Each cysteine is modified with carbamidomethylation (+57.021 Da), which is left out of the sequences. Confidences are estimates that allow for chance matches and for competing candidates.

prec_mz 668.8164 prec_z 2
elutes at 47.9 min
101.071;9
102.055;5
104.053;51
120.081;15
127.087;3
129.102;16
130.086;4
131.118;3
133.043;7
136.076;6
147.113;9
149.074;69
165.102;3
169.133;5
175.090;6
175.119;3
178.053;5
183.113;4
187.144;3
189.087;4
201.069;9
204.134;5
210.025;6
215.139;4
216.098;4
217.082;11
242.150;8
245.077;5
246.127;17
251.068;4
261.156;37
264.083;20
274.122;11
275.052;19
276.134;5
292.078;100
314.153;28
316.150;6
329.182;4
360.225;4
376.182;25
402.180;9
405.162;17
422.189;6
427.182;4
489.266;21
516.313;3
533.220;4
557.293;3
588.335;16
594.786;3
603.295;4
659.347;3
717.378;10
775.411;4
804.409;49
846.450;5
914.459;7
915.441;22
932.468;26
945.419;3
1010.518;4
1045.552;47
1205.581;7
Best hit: MCLQSEVIDGGK (0.99)
Formula: C54H93N15O20S2; Monoisotopic mass: 1335.6163 Da; Cleavages seen: 11 of 11; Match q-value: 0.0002; From protein: phenylalanine--tRNA ligase (PLOB_00018473, A0ABN8RBQ6); Residues: 137-148; Organism: Porites lobata; Neutral mass: 1335.618 Da
Peak annotations:
101.071;9 "imm. Q"
102.055;5 "imm. E"
104.053;51 "imm. M"
120.081;15 "unknown"
127.087;3 "unknown"
129.102;16 "y1-H2O"
130.086;4 "y1-NH3"
131.118;3 "unknown"
133.043;7 "imm. C(cam)"
136.076;6 "unknown"
147.113;9 "y1"
149.074;69 "unknown"
165.102;3 "unknown"
169.133;5 "unknown"
175.090;6 "unknown"
175.119;3 "unknown"
178.053;5 "unknown"
183.113;4 "unknown"
187.144;3 "unknown"
189.087;4 "int(SE-CO)"
201.069;9 "unknown"
204.134;5 "y2"
210.025;6 "unknown"
215.139;4 "unknown"
216.098;4 "int(QS)"
217.082;11 "int(SE)"
242.150;8 "int(LQ)"
245.077;5 "unknown"
246.127;17 "int(CL-CO)"
251.068;4 "unknown"
261.156;37 "y3"
264.083;20 "a2"
274.122;11 "int(CL)"
275.052;19 "unknown"
276.134;5 "unknown"
292.078;100 "b2"
314.153;28 "unknown"
316.150;6 "int(SEV)"
329.182;4 "int(LQS)"
360.225;4 "unknown"
376.182;25 "y4"
402.180;9 "int(CLQ)"
405.162;17 "b3"
422.189;6 "unknown"
427.182;4 "unknown"
489.266;21 "y5"
516.313;3 "unknown"
533.220;4 "b4"
557.293;3 "unknown"
588.335;16 "y6"
594.786;3 "y11-NH3^2"
603.295;4 "y11^2"
659.347;3 "unknown"
717.378;10 "y7"
775.411;4 "unknown"
804.409;49 "y8"
846.450;5 "unknown"
914.459;7 "y9-H2O"
915.441;22 "y9-NH3"
932.468;26 "y9"
945.419;3 "unknown"
1010.518;4 "unknown"
1045.552;47 "y10"
1205.581;7 "y11"

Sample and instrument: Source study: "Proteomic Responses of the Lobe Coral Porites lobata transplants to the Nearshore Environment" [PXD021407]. The sample derives from Porites lobata. Sample details: material: coral fragment; extract: host S9 post-mitochondrial protein fraction, tryptic digest. Enzyme used for proteolysis: trypsin. MS instrument: Q Exactive | fragmentation: HCD.